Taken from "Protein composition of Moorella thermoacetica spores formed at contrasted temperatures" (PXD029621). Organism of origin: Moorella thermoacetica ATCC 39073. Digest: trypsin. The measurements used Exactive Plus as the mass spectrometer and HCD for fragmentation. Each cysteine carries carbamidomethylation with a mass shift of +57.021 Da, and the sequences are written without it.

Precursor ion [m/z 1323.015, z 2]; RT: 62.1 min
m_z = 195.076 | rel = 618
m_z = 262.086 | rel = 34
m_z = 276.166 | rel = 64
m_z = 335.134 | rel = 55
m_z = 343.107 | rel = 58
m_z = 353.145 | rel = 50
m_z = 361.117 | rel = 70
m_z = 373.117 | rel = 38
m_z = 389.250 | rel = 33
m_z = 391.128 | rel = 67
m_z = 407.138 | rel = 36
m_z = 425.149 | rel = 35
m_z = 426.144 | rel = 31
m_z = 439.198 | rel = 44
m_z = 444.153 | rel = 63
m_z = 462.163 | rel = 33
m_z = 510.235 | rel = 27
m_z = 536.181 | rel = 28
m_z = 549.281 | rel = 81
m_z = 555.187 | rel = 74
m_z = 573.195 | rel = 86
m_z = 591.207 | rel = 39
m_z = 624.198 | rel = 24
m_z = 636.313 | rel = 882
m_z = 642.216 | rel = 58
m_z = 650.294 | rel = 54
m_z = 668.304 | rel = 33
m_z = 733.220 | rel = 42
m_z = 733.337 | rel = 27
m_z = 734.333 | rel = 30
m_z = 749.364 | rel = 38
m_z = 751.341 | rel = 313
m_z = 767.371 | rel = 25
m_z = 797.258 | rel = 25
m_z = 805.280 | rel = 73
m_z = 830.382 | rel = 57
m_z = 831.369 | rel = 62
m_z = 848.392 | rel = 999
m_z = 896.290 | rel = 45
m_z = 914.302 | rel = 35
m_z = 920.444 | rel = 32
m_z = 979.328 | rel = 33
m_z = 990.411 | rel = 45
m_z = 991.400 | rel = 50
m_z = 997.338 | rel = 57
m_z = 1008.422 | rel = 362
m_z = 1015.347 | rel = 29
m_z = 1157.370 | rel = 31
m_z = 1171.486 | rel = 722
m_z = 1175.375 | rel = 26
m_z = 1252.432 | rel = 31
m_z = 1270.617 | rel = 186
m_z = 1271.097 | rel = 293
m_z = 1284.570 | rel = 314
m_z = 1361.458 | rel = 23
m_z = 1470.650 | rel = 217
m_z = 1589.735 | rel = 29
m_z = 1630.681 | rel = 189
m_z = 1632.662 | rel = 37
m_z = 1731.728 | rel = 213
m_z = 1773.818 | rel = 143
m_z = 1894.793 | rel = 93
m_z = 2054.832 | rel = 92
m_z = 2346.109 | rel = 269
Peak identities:
276.166  y2 +TR
389.250  y3 +I
549.281  y4 +C
636.313  y5 +S
751.341  y6 +D
848.392  y7 +P
1008.422  y8 +C
1171.486  y9 +Y
1284.570  y10 +I
1470.650  y11 +W
1630.681  y12 +C
1731.728  y13 +T
1894.793  y14 +Y
2054.832  y15 +C
361.117  b3 +EAC
462.163  b4 +T
591.207  b5 +E
914.302  b7 +CY
1015.347  b8 +T
1175.375  b9 +C
1361.458  b10 +W
830.382  y7-18
831.369  y7-17
990.411  y8-18
991.400  y8-17
343.107  b3-18
444.153  b4-18
573.195  b5-18
896.290  b7-18
997.338  b8-18
1157.370  b9-18
262.086  int(CT)
373.117  int(CPD)
391.128  int(CTE)
407.138  int(CYT-18)
425.149  int(CYT)
536.181  int(YCPD)
Peptide: EACTECYTCWIYCPDSCITR
Reliability: 99%
Chemical formula: C109H161N29O38S5 | Residues the ladder does not order: E1-C3, T19-R20